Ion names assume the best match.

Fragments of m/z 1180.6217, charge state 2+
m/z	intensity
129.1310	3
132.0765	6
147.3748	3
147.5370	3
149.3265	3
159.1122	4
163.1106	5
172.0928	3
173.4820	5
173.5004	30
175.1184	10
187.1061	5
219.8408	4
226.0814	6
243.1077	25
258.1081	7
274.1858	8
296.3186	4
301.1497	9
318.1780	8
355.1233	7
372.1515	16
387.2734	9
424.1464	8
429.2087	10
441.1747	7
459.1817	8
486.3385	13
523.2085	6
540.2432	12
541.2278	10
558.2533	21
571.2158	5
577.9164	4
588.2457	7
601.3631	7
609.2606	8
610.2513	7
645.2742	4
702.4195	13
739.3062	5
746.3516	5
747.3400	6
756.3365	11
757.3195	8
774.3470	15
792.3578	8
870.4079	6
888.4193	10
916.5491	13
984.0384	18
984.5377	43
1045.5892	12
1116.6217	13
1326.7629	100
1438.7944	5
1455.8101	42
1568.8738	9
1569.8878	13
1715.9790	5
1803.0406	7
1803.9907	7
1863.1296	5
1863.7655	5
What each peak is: 175.1184: y1 +R; 274.1858: y2 +V; 387.2734: y3 +L; 486.3385: y4 +V; 601.3631: y5 +D; 702.4195: y6 +T; 916.5491: y8 +TI; 1045.5892: y9 +E; 1116.6217: y10 +A; 1326.7629: y12 +PL; 1455.8101: y13 +E; 1568.8738: y14 +I; 1715.9790: y15 +F; 187.1061: b2 +SV; 301.1497: b3 +N; 429.2087: b4 +Q; 558.2533: b5 +E; 645.2742: b6 +S; 792.3578: b7 +F; 1438.7944: y13-NH3; 540.2432: b5-H2O; 541.2278: b5-NH3; 774.3470: b7-H2O; 888.4193: b8-NH3; 159.1122: a2; 243.1077: NQ internal; 258.1081: QE internal; 372.1515: NQE internal; 459.1817: NQES internal; 1569.8878: y14 M+1
Leading candidate: SVNQESFIEPLAETITDVLVR
ID confidence: near certain, 99%
PTMs: none; Elemental formula: C104H170N26O36; Calculated mass: 2359.2271 Da; Matched intensity: 62%; Bonds covered: 17 of 20; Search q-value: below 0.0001; From protein: Induced myeloid leukemia cell differentiation protein Mcl-1 homolog (Mcl1, P97287); Organism: Mus musculus; Observed mass: 2359.229 Da; Order taken from the database: S1-V2, P10-L11, T14-I15

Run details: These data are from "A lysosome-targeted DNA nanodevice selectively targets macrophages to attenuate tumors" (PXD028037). Species of origin: Mus musculus. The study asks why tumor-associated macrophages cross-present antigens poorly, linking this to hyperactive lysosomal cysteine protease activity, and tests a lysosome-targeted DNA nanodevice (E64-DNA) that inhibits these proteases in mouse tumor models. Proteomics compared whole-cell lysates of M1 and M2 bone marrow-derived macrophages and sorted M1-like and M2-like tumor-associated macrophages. The sample was digested using trypsin. MS2 spectra: HCD, acquired on Orbitrap Fusion Lumos.